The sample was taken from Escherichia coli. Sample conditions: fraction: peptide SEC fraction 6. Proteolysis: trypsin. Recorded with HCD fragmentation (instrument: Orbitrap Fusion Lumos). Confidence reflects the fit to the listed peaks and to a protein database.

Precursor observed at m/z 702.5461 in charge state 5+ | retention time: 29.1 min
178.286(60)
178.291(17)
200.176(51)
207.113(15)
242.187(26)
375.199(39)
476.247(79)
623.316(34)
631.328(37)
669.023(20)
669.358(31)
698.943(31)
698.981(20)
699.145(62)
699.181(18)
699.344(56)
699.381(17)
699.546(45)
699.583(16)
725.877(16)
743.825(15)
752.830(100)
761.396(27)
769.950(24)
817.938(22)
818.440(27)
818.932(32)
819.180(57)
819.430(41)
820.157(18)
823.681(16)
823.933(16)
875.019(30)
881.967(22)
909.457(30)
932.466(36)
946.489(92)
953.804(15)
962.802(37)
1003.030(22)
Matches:
1. AYTTLRDELHHLALQELPGHVSEDC[+57.0215]FTAER - high, 90%
Modifications: carbamidomethylation on C25; Theoretical neutral mass: 3507.6841 Da; Precursor error: +2.8 ppm; Explained intensity: 63%; Protein match: Bifunctional glutamine synthetase adenylyltransferase/adenylyl-removing enzyme (glnE, P30870); Position in protein: 903-932; Protein's organism: Escherichia coli
Ions assigned:
207.113  a(2)
375.199  y(3)
476.247  y(4)
623.316  y(5)
631.328  b(16) 3+
669.023  b(17) 3+
669.358  b(17) 3+ isotope
698.943  parent-H2O 5+
699.145  parent-NH3 5+
699.344  parent-NH3 5+ isotope
699.546  parent-NH3 5+ 2nd isotope
725.877  b(12) 2+
743.825  y(13)-H2O 2+
752.830  y(13) 2+
761.396  b(13) 2+
817.938  b(14) 2+
818.440  b(14) 2+ isotope
881.967  b(15) 2+
909.457  b(24) 3+
946.489  b(16) 2+
962.802  b(25) 3+
1003.030  b(17) 2+